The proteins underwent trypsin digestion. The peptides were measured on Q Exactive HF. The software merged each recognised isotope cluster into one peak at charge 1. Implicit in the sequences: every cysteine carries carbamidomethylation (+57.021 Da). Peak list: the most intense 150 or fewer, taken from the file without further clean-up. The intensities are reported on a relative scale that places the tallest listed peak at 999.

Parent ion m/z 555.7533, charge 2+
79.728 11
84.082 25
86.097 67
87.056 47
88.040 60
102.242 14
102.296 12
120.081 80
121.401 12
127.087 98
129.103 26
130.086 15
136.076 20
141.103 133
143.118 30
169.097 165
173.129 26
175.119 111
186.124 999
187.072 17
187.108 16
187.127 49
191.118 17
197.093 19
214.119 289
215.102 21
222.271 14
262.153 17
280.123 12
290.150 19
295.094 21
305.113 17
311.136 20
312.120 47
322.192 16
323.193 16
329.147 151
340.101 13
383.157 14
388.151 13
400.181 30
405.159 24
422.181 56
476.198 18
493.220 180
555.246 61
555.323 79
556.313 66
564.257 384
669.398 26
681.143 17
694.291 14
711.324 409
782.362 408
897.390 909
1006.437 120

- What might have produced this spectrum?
  NVDAFAACSR
Probability: 0.99

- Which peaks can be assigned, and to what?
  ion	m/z
y1	175.119
y2	262.153
y3	422.181
y4	493.220
y5	564.257
y6	711.324
y7	782.362
y8	897.390
b2	214.119
b3	329.147
b4	400.181
y3-NH3	405.159
y4-NH3	476.198
b2-NH3	197.093
b3-H2O	311.136
b3-NH3	312.120
b4-NH3	383.157
a1	87.056
a2	186.124
internal DA	187.072
internal VD-CO	187.108
internal VD	215.102
internal AFA	290.150
immonium D	88.040
immonium F	120.081
a2 isotope	187.127